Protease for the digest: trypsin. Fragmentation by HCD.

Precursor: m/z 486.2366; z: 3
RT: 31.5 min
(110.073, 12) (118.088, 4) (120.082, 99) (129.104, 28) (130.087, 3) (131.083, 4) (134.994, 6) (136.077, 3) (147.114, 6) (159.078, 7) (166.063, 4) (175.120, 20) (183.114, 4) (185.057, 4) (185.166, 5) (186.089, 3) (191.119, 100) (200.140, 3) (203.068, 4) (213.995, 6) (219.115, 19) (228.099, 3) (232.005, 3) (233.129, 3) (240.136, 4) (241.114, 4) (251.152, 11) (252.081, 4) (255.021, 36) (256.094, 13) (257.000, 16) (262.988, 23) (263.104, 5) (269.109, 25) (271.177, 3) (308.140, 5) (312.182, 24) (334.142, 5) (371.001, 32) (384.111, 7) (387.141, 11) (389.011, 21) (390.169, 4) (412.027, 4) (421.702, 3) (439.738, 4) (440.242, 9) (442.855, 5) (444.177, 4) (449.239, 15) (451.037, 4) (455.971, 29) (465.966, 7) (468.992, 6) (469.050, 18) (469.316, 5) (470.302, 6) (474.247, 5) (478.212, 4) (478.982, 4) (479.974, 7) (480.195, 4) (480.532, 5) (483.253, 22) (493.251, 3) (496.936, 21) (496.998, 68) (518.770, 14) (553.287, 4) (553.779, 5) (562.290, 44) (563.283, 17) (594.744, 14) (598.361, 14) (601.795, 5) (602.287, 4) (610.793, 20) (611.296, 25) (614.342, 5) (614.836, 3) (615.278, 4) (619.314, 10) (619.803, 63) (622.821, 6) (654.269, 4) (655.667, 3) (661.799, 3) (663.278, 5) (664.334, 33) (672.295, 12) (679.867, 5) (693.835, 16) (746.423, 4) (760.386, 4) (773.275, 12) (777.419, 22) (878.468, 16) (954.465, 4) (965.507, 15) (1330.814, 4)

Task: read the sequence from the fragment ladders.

With m/z 486.2366 and charge 3+, the precursor has a neutral mass of 1455.688 Da.

The y-ion series, read from the C-terminus, with a start of 19.018 (water plus a proton):
y1 175.120: +156.102 = R
y2 312.182: +137.062 = H
y3 449.239: +137.057 = H
y4 563.283: +114.044 = N
y5 664.334: +101.051 = T
y6 777.419: +113.085 = L/I
y7 878.468: +101.049 = T
y8 965.507: +87.039 = S
The last y ion falls 491.19 short of MH+, which corresponds to an unread stretch

b series from the N-terminal end, starting value H+ (1.007):
b2 219.115: +218.108 = possibly A + F
b3 334.142: +115.027 = a mass that would fit D

Given the precursor mass, the b ion at 334.142 and the y ion at 965.507 break bonds that are 158.05 apart: possibly A + S, or G + T

From these steps alone: <gap 218.108><gap 115.027><gap 158.05>STLTNHHR. L = Leu or Ile.

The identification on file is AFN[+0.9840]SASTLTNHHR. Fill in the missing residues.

Gap 218.108 -> AF (218.106)
Gap 115.027 -> N[+0.9840] (115.027)
Gap 158.05 -> SA (158.069)
The whole peptide comes to 1455.685 Da, against 1455.688 measured.

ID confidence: 99%
Fragment assignments: 175.120 = y1, 312.182 = y2, 449.239 = y3, 563.283 = y4, 664.334 = y5, 777.419 = y6, 878.468 = y7, 439.738 = y7²⁺, 965.507 = y8, 483.253 = y8²⁺, 518.770 = y9²⁺, 562.290 = y10²⁺, 619.803 = y11²⁺, 219.115 = b2, 334.142 = b3, 760.386 = y6-NH3, 474.247 = y8-H2O²⁺, 553.287 = y10-H2O²⁺, 553.779 = y10-NH3²⁺, 610.793 = y11-H2O²⁺, 611.296 = y11-NH3²⁺, 191.119 = a2, 131.083 = internal SA-CO, 159.078 = internal SA, 185.057 = internal N[+0.9840]S-H2O, 203.068 = internal N[+0.9840]S, 263.104 = internal FN[+0.9840], 110.073 = immonium H, 120.082 = immonium F